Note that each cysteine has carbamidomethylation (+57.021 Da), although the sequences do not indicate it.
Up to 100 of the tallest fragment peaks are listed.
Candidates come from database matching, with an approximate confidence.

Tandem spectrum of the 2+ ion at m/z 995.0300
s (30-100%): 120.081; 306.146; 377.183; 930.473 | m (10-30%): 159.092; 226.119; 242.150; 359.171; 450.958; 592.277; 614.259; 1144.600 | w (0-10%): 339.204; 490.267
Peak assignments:
F immonium: 120.08
internal PQ: 226.12
internal LQ: 242.15
b3: 306.15
internal IPQ: 339.20
b4-H2O: 359.17
b4: 377.18
b5: 490.27
y5: 592.28
internal PQICD: 614.26
y8: 930.47
y10: 1144.60
Leading candidate: SAFALQVQTIPQICDGLK - 0.90
Modified residues: only the fixed ones
Elemental formula: C88H145N23O27S
Mass error: +2.7 ppm
Explained intensity: 90%
Cleavages seen: 6 of 17
Protein: Alpha-2-macroglobulin (A2M, F6QAD8)
Species: Equus caballus

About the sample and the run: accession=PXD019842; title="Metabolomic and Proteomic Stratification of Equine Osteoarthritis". The sample was prepared from Equus caballus. Recorded for this sample: material: synovial fluid; extract: ProteoMiner depleted. enzyme=trypsin. Instrument = Q Exactive.